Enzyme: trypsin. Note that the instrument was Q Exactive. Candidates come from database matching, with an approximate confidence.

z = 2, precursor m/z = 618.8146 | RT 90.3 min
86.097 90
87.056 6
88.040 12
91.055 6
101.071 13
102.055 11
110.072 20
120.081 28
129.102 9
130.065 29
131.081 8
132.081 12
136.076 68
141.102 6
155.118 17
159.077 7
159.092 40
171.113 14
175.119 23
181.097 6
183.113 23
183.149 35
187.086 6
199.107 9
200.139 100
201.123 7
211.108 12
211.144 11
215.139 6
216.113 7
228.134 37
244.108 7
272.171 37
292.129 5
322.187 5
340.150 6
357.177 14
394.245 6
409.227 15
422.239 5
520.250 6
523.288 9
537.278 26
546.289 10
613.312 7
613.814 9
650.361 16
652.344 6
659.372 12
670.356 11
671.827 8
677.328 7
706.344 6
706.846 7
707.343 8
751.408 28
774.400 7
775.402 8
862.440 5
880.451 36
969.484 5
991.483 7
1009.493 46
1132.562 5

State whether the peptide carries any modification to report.
None.

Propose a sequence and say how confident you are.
{"NLEETIQSFR": "99%"}

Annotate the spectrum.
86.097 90 imm. L/I
87.056 6 a1
88.040 12 none
91.055 6 none
101.071 13 imm. Q
102.055 11 imm. E
110.072 20 none
120.081 28 imm. F
129.102 9 none
130.065 29 none
131.081 8 none
132.081 12 none
136.076 68 none
141.102 6 none
155.118 17 none
159.077 7 none
159.092 40 none
171.113 14 none
175.119 23 y1
181.097 6 none
183.113 23 none
183.149 35 none
187.086 6 none
199.107 9 none
200.139 100 a2
201.123 7 none
211.108 12 b2-NH3
211.144 11 none
215.139 6 TI internal
216.113 7 none
228.134 37 b2
244.108 7 none
272.171 37 none
292.129 5 none
322.187 5 y2
340.150 6 b3-NH3
357.177 14 b3
394.245 6 none
409.227 15 none
422.239 5 none
520.250 6 y4-NH3
523.288 9 none
537.278 26 y4
546.289 10 none
613.312 7 none
613.814 9 none
650.361 16 y5
652.344 6 none
659.372 12 none
670.356 11 none
671.827 8 none
677.328 7 none
706.344 6 none
706.846 7 none
707.343 8 none
751.408 28 y6
774.400 7 none
775.402 8 none
862.440 5 y7-H2O
880.451 36 y7
969.484 5 none
991.483 7 y8-H2O
1009.493 46 y8
1132.562 5 none

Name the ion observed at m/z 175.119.
The ion at m/z 175.119 is y1, corresponding to the last residue (R), charge 1+.

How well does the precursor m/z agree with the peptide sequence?
Error 0.0 ppm vs. calculated m/z 618.8146.

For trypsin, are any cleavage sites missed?
No missed cleavages.